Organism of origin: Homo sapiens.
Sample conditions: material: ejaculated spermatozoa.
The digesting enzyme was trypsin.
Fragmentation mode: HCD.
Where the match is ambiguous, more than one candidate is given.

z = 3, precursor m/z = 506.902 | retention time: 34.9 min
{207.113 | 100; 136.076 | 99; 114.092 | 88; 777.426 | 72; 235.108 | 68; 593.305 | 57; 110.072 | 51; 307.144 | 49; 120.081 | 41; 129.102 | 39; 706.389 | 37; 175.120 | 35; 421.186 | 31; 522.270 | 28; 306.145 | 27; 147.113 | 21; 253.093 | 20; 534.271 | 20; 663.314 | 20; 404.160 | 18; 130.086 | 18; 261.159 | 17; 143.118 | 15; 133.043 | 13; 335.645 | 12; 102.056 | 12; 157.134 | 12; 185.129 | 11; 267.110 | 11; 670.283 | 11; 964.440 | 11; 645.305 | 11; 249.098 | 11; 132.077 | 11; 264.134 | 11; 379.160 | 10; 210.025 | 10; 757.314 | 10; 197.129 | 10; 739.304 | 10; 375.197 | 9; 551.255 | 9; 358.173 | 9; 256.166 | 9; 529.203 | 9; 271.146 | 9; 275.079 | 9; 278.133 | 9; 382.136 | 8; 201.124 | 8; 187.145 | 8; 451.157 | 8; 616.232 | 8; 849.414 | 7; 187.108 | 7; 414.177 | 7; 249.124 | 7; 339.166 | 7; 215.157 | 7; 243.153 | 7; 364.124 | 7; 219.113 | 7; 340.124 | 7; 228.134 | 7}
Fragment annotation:
102.056 Imm-E
110.072 Imm-H
114.092 a1
120.081 Imm-F
129.102 y1-H2O
130.086 y1-NH3
133.043 Imm-C(cam)
147.113 y1
261.159 a2
271.146 b2-H2O
278.133 b4^2
307.144 y2
335.645 b5^2
340.124 int HDS
364.124 int EHD-H2O
379.160 b6^2
382.136 int EHD
404.160 y3-NH3
414.177 int FEH
421.186 y3
529.203 int FEHD
534.271 y4
551.255 y9^2
645.305 y5-H2O
663.314 y5
670.283 b5
739.304 b6-H2O
757.314 b6
849.414 y7
964.440 y8
First choice: (+42.01)-VFEHDSVELNC(+57.02)K, 0.99
Mods: acetylation on the N-terminus and carbamidomethylation on C11; Elemental formula: C65H99N17O23S; Explained intensity: 43%; Bonds covered: 9 of 11; Protein: S-formylglutathione hydrolase (ESD, P10768); Position in protein: 18-29; Taxon: Homo sapiens; Stretches of unproven order: V1-E3